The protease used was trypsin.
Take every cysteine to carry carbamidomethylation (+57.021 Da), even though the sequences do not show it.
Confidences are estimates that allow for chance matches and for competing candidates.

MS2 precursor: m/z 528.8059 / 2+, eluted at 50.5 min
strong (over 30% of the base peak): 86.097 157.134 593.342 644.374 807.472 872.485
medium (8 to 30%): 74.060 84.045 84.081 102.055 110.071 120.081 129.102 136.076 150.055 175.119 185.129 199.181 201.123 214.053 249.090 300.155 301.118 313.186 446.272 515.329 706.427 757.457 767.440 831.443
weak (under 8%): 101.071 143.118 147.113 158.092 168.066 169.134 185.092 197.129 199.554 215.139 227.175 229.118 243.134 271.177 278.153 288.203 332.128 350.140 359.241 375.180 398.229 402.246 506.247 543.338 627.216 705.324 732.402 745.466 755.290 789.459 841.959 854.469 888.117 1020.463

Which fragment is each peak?
imm(E-H2O) 84.05, imm(L/I) 86.10, imm(Q) 101.07, imm(E) 102.06, a(2) 157.13, y(1)-NH3 158.09, y(1) 175.12, b(2) 185.13, LD-CO internal 201.12, IE-CO internal 215.14, LD internal 229.12, IE internal 243.13, b(3) 300.16, y(3) 402.25, y(4) 515.33, y(5) 644.37, y(6) 757.46, y(7)-H2O 854.47, y(7) 872.49

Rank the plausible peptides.
* ALDIELQVR	99%
Likely also present: TM[Oxidation]TLFSALR/2 at m/z 528.28, with b(2) 249.09, y(2) 288.20, b(3) 350.14, y(3) 359.24, y(4) 446.27, y(5) 593.34, y(6) 706.43, y(7) 807.47